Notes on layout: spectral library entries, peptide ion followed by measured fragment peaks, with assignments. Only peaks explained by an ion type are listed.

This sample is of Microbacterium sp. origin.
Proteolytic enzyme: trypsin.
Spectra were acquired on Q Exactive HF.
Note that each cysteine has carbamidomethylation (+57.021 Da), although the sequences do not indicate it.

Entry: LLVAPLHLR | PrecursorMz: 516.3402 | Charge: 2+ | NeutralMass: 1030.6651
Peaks
Peak: 72.082, Intensity: 261 <Imm-V>; Peak: 86.097, Intensity: 999 <Imm-L/I>; Peak: 110.072, Intensity: 43 <Imm-H>; Peak: 112.087, Intensity: 16 <Imm-R-NH3>; Peak: 143.119, Intensity: 48 <internal VA-CO>;
Peak: 158.093, Intensity: 47 <y1-NH3>; Peak: 171.113, Intensity: 56 <internal VA>; Peak: 175.119, Intensity: 282 <y1>; Peak: 185.165, Intensity: 75 <internal LV-CO>; Peak: 199.181, Intensity: 652 <a2>;
Peak: 213.160, Intensity: 58 <internal LV>; Peak: 227.176, Intensity: 644 <b2>; Peak: 284.199, Intensity: 45 <internal LVA>; Peak: 288.203, Intensity: 126 <y2>; Peak: 318.203, Intensity: 42 <y5++>;
Peak: 326.243, Intensity: 119 <b3>; Peak: 408.235, Intensity: 17 <y3-NH3>; Peak: 425.262, Intensity: 55 <y3>; Peak: 538.351, Intensity: 41 <y4>; Peak: 618.372, Intensity: 47 <y5-NH3>;
Peak: 635.400, Intensity: 502 <y5>; Peak: 689.414, Intensity: 16 <y6-NH3>; Peak: 706.437, Intensity: 371 <y6>; Peak: 805.507, Intensity: 455 <y7>; Peak: 918.593, Intensity: 44 <y8>
//
Estimated confidence: confident

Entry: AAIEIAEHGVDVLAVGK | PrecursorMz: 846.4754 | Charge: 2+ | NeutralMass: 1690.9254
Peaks
Peak: 129.102, Intensity: 417 <y1-H2O>; Peak: 130.087, Intensity: 173 <y1-NH3>; Peak: 143.082, Intensity: 162 <b2>; Peak: 147.113, Intensity: 240 <y1>; Peak: 157.133, Intensity: 57 <internal AI-CO>;
Peak: 185.129, Intensity: 110 <internal AI>; Peak: 186.123, Intensity: 175 <y2-H2O>; Peak: 187.107, Intensity: 79 <y2-NH3>; Peak: 204.134, Intensity: 999 <y2>; Peak: 215.139, Intensity: 58 <internal IE-CO>;
Peak: 243.134, Intensity: 209 <internal IE>; Peak: 256.166, Intensity: 346 <b3>; Peak: 272.124, Intensity: 80 <internal GVD>; Peak: 303.203, Intensity: 470 <y3>; Peak: 314.172, Intensity: 127 <internal AIE>;
Peak: 357.215, Intensity: 129 <y4-NH3>; Peak: 374.239, Intensity: 258 <y4>; Peak: 385.208, Intensity: 551 <b4>; Peak: 470.295, Intensity: 63 <y5-NH3>; Peak: 487.326, Intensity: 117 <y5>;
Peak: 498.292, Intensity: 120 <b5>; Peak: 569.326, Intensity: 59 <b6>; Peak: 586.393, Intensity: 88 <y6>; Peak: 698.372, Intensity: 57 <b7>; Peak: 835.431, Intensity: 85 <b8>;
Peak: 857.513, Intensity: 177 <y9>; Peak: 892.456, Intensity: 102 <b9>; Peak: 991.515, Intensity: 142 <b10>; Peak: 994.567, Intensity: 140 <y10>; Peak: 1105.598, Intensity: 65 <y11-H2O>;
Peak: 1106.552, Intensity: 218 <b11>; Peak: 1123.624, Intensity: 95 <y11>; Peak: 1194.656, Intensity: 135 <y12>; Peak: 1205.618, Intensity: 169 <b12>; Peak: 1318.703, Intensity: 71 <b13>;
Peak: 1389.750, Intensity: 95 <b14>
//
Estimated confidence: fairly confident

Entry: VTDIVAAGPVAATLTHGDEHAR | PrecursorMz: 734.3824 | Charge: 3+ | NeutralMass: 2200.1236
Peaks
Peak: 155.081, Intensity: 86 <internal GP>; Peak: 169.134, Intensity: 207 <internal PV-CO>; Peak: 171.113, Intensity: 57 <internal VA>; Peak: 173.129, Intensity: 327 <a2>; Peak: 175.120, Intensity: 198 <y1>;
Peak: 183.113, Intensity: 178 <b2-H2O>; Peak: 185.165, Intensity: 49 <internal IV-CO>; Peak: 197.129, Intensity: 91 <internal PV>; Peak: 201.124, Intensity: 670 <b2>; Peak: 213.160, Intensity: 44 <internal IV>;
Peak: 217.082, Intensity: 88 <internal TD>; Peak: 226.118, Intensity: 43 <internal AGP>; Peak: 229.119, Intensity: 190 <internal DI>; Peak: 245.078, Intensity: 37 <internal DE>; Peak: 246.156, Intensity: 32 <y2>;
Peak: 254.150, Intensity: 154 <internal GPV>; Peak: 268.165, Intensity: 105 <internal PVA>; Peak: 298.140, Intensity: 569 <b3-H2O>; Peak: 316.151, Intensity: 999 <b3>; Peak: 325.188, Intensity: 165 <internal AGPV>;
Peak: 328.187, Intensity: 137 <internal DIV>; Peak: 330.166, Intensity: 299 <internal TDI>; Peak: 383.217, Intensity: 196 <y3>; Peak: 399.226, Intensity: 37 <internal DIVA>; Peak: 401.242, Intensity: 454 <a4>;
Peak: 429.235, Intensity: 484 <b4>; Peak: 512.256, Intensity: 220 <y4>; Peak: 528.304, Intensity: 54 <b5>; Peak: 599.336, Intensity: 35 <b6>; Peak: 684.307, Intensity: 300 <y6>;
Peak: 689.357, Intensity: 42 <y13++>; Peak: 737.877, Intensity: 38 <y14++>; Peak: 766.393, Intensity: 82 <y15++>; Peak: 821.364, Intensity: 352 <y7>; Peak: 837.422, Intensity: 84 <y17++>;
Peak: 886.956, Intensity: 54 <y18++>; Peak: 922.413, Intensity: 606 <y8>; Peak: 1035.499, Intensity: 322 <y9>; Peak: 1136.544, Intensity: 452 <y10>; Peak: 1207.583, Intensity: 489 <y11>;
Peak: 1278.615, Intensity: 351 <y12>; Peak: 1377.701, Intensity: 51 <y13>; Peak: 1474.736, Intensity: 94 <y14>; Peak: 1531.767, Intensity: 38 <y15>
//
Estimated confidence: confident

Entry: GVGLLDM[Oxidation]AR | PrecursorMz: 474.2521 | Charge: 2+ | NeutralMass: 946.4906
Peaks
Peak: 72.081, Intensity: 476 <Imm-V>; Peak: 86.097, Intensity: 821 <Imm-L/I>; Peak: 129.102, Intensity: 999 <a2>; Peak: 143.118, Intensity: 272 <internal GL-CO>; Peak: 157.097, Intensity: 192 <b2>;
Peak: 158.093, Intensity: 58 <y1-NH3>; Peak: 171.113, Intensity: 71 <internal GL>; Peak: 175.119, Intensity: 363 <y1>; Peak: 214.119, Intensity: 167 <b3>; Peak: 444.219, Intensity: 43 <y4-CH4SO>;
Peak: 508.222, Intensity: 139 <y4>; Peak: 557.306, Intensity: 192 <y5-CH4SO>; Peak: 621.304, Intensity: 204 <y5>; Peak: 727.411, Intensity: 251 <y7-CH4SO>; Peak: 791.416, Intensity: 43 <y7>
//
Estimated confidence: confident

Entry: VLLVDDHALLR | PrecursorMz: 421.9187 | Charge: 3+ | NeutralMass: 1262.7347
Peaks
Peak: 110.072, Intensity: 110 <Imm-H>; Peak: 175.119, Intensity: 129 <y1>; Peak: 185.165, Intensity: 999 <a2>; Peak: 213.160, Intensity: 299 <b2>; Peak: 227.174, Intensity: 66 <internal LL>;
Peak: 472.322, Intensity: 123 <y4>; Peak: 724.413, Intensity: 71 <y6>; Peak: 839.435, Intensity: 108 <y7>
//
Estimated confidence: confident